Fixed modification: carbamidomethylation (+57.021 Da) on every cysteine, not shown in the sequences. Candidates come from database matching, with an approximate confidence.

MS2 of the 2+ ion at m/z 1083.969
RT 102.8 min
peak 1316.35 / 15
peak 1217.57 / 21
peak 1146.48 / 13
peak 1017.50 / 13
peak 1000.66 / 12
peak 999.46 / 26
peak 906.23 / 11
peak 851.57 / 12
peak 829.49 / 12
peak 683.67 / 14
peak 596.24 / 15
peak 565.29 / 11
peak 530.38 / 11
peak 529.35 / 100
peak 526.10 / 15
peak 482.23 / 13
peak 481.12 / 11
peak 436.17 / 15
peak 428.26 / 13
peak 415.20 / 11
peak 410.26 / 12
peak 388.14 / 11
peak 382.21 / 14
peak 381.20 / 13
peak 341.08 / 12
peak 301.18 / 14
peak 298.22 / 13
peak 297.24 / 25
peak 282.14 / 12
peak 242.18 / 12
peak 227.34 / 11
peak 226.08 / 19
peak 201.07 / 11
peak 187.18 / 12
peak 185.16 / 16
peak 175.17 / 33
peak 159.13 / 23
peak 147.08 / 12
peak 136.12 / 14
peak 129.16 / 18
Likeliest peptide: DAGGYNSADMWGLANDPAWR (prob. 0.90)
Calculated mass: 2165.9225 Da
Explained intensity: 42%
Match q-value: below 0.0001
Source protein: Acyl-CoA:diacylglycerol acyltransferase (MSMEI_6404, I7FNG4)
Residues: 205-224
Neutral mass: 2165.923 Da
Assigned peaks: 136.12 [Y immonium], 175.17 [y1], 187.18 [b2], 226.08 [b3-H2O], 301.18 [b4], 415.20 [y3-NH3], 436.17 [a5], 529.35 [y4], 530.38 [y4 iso1], 829.49 [y7], 999.46 [y9], 1017.50 [y19-H2O 2+]

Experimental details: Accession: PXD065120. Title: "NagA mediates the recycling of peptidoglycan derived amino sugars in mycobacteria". This one is from Mycolicibacterium smegmatis. The sample: material: whole cells; medium: Middlebrook 7H9; time: mid-exponential phase (OD600 0.8); genotype: wild type. For digestion, trypsin was used. Instrument used: Orbitrap Fusion. Expect fragment mass errors of up to 0.5 m/z.